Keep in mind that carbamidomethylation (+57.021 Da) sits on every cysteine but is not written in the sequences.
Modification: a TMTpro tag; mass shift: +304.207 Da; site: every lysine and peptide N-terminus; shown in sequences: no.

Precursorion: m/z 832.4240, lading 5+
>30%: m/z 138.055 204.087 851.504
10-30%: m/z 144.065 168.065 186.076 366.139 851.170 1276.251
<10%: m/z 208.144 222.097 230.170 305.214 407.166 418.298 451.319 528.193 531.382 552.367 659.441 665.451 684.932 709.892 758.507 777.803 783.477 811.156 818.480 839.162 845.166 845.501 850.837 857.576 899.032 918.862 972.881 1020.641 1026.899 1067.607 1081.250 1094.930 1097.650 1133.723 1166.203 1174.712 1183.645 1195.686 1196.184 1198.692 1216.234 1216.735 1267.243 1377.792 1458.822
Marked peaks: no ion series assigned
Candidate sequences: none found
Observed mass: 4157.084 Da

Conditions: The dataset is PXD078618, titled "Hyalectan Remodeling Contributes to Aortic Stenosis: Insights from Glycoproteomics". The specimen is from Homo sapiens. The sample: material: aortic valve leaflet; extract: guanidine HCl extract, glycopeptide enriched (HILIC-Z); multiplexed groups: control valve, noncalcified and calcified regions of diseased valve, pooled reference. Enzyme: trypsin. Acquired on Orbitrap Ascend with HCD.